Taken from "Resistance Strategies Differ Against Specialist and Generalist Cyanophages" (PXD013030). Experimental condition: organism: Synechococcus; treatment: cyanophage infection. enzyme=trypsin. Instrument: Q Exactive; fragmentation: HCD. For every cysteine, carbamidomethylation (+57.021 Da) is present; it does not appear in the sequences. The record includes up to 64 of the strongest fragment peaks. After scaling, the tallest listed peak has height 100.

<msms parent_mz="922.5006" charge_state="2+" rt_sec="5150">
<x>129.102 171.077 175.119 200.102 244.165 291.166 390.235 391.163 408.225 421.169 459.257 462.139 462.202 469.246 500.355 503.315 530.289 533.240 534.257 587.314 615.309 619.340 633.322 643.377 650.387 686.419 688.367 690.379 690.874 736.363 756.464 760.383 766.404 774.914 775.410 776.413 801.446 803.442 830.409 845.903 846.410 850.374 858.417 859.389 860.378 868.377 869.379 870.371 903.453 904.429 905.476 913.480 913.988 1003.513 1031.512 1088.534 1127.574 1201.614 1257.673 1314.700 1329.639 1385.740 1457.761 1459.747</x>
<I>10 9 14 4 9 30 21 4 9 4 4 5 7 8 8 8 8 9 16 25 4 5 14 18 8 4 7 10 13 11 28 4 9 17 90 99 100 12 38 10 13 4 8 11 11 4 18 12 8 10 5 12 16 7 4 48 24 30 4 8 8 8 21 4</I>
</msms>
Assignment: KSAATALIGQTNTPASGGAK
Confidence: 0.90
Elemental formula: C77H134N24O28
Theoretical neutral mass: 1842.9799 Da
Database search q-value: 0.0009
Observed mass: 1842.987 Da
Termini: one end was not made by the enzyme
Residues the ladder does not order: K1-T5, T11-N12, P14-K20
Labelled peaks: 129.102: y1-18 | 459.257: b5 | 530.289: b6 | 587.314: y7 | 643.377: b7 | 688.367: y8 | 756.464: b8 | 776.413: b17-18(2+) | 903.453: y10 | 913.988: prec-17(2+) | 1031.512: y11 | 1088.534: y12 | 1201.614: y13 | 1257.673: b13 | 1314.700: y14 | 1385.740: y15